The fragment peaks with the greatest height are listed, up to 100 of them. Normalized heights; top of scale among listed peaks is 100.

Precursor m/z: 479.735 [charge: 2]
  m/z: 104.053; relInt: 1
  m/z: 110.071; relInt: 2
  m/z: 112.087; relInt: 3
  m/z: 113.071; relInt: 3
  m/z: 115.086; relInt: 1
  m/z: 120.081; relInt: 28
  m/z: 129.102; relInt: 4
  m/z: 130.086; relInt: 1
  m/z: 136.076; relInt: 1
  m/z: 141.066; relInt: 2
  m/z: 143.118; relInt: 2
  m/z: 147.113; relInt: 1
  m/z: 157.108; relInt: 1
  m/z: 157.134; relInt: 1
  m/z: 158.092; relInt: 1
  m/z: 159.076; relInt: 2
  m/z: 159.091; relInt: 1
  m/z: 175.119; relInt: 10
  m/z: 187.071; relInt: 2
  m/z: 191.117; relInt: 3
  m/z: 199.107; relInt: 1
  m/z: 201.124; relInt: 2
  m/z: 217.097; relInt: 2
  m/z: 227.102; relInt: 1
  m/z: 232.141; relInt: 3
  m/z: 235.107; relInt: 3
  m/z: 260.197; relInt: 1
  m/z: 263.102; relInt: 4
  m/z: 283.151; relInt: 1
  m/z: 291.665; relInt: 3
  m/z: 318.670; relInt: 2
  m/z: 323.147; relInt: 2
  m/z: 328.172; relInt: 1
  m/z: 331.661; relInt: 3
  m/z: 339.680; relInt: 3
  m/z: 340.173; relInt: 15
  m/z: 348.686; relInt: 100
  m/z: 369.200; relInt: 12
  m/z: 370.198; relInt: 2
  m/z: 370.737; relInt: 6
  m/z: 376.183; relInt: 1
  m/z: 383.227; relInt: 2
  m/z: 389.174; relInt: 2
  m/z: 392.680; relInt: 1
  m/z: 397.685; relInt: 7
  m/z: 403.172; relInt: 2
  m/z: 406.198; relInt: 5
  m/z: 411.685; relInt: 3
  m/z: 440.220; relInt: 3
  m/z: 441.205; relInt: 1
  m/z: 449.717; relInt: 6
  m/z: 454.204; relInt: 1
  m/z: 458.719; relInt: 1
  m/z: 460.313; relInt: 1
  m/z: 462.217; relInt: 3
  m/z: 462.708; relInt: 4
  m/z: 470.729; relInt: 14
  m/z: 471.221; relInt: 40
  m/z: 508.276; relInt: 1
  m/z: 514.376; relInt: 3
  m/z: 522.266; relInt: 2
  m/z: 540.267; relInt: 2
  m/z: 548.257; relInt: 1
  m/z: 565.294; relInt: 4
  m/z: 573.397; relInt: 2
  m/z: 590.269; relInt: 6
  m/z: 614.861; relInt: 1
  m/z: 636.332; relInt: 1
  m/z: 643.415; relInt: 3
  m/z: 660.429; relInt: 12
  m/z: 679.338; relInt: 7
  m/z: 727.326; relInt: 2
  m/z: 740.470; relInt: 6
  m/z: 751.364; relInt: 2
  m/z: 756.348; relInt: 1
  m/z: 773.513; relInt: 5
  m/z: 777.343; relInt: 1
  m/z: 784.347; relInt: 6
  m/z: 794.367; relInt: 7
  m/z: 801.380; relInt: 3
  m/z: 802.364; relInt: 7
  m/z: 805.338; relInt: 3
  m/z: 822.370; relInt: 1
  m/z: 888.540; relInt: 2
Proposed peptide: FDNGRHGR
Probability correct: 99%
PTMs: none
Monoisotopic mass: 957.4529 Da
Matched intensity: 67%
Backbone bonds with an ion: 6 of 7
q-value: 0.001
Species: Akkermansia muciniphila
Peak annotations: 348.686 -> y_6²⁺, 471.221 -> prec-NH3²⁺, 120.081 -> immonium F, 340.173 -> y_6-NH3²⁺, 470.729 -> prec-H2O²⁺, 369.200 -> y_3, 175.119 -> y_1, 679.338 -> y_6-NH3, 794.367 -> y_7-NH3, 397.685 -> y_7-NH3²⁺, 784.347 -> b_7, 590.269 -> b_5, 406.198 -> y_7²⁺, 263.102 -> b_2, 565.294 -> y_5-NH3, 232.141 -> y_2, 235.107 -> a_2, 112.087 -> immonium R-NH3, 291.665 -> y_5²⁺, 110.071 -> immonium H, 727.326 -> b_6, 328.172 -> int. NGR, 158.092 -> y_1-NH3, 157.108 -> y_1-H2O, 283.151 -> y_5-NH3²⁺, 508.276 -> y_4-NH3, 392.680 -> b_7²⁺

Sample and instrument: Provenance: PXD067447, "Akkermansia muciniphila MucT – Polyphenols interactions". Origin (species): Akkermansia muciniphila ATCC BAA-835. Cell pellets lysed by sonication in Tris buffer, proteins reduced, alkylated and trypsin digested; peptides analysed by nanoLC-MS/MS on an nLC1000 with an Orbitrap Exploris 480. The sample: strain: MucT (ATCC BAA-835); material: cells; medium: basal medium; treatment: vehicle control; time: 21 h. The digestion used trypsin. MS/MS on Orbitrap Exploris 480, fragmentation by HCD.